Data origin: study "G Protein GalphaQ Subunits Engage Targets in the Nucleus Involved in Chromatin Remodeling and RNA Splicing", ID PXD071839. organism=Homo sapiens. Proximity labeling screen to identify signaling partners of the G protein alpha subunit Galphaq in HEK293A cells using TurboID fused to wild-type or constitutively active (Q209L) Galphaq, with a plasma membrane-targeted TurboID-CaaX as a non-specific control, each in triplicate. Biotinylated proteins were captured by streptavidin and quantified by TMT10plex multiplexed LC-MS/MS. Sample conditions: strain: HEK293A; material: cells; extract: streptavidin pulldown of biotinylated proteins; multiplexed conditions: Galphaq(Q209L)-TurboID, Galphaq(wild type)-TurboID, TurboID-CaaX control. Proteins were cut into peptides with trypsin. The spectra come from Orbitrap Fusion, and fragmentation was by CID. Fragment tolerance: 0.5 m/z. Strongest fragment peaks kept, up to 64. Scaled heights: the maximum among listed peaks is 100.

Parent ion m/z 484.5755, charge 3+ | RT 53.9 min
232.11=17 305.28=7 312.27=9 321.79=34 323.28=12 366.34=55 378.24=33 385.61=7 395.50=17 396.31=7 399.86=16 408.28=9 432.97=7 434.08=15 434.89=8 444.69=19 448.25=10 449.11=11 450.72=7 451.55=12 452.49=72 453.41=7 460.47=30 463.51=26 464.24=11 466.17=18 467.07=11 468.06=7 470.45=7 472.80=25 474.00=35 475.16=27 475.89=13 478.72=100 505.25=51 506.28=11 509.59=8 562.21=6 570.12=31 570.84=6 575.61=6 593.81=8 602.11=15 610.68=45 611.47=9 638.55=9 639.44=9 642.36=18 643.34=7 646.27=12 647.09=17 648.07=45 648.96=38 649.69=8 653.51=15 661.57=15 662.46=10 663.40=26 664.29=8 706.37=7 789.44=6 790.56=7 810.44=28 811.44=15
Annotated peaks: y2 232.11 | y6++ 321.79 | y7++ 395.50 | y4 448.25 | precursor-H2O+++ 478.72 | y5 505.25 | y5 iso1 506.28 | b8++ 610.68 | y6 642.36 | y6 iso1 643.34 | b3 663.40 | b3 iso1 664.29 | y7 789.44 | b4 810.44 | b4 iso1 811.44
What it could be:
#1 [+304.2071]-ETQFHGSEGR (very strong)
PTMs: a TMTpro tag on the N-terminus
Mass error: -5.4 ppm
Backbone bonds with an ion: 5 of 9
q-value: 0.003
Measured neutral mass: 1450.705 Da
Stretches of unproven order: E1-Q3, S7-E8, G9-R10